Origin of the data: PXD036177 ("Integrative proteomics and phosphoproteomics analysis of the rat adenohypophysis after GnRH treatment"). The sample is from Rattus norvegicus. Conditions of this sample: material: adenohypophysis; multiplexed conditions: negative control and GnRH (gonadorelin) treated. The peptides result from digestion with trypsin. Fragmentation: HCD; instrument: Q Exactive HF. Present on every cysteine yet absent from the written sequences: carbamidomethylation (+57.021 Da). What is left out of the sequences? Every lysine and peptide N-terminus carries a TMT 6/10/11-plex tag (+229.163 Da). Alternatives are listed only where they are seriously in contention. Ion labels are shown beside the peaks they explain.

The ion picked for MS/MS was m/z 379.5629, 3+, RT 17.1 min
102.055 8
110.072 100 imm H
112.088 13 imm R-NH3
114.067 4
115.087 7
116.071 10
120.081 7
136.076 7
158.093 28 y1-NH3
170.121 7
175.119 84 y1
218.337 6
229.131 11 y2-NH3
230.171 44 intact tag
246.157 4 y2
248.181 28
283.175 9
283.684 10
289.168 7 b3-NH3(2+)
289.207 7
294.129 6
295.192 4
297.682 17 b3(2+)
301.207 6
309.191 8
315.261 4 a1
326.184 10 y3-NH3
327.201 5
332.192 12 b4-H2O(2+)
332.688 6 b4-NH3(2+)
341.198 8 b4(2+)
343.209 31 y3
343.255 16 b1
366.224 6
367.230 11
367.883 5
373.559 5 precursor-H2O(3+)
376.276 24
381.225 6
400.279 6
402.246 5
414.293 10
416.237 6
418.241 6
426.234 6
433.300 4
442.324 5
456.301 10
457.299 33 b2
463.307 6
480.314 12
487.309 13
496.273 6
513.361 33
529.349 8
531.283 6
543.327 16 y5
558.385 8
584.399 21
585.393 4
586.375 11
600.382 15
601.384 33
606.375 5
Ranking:
1. LNHSLPAR (prob. 99%)
Mods: only the fixed ones
Monoisotopic mass: 1135.6665 Da
Error: +0.3 ppm
Explained intensity: 51%
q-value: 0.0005
Measured neutral mass: 1135.667 Da
Order taken from the database: none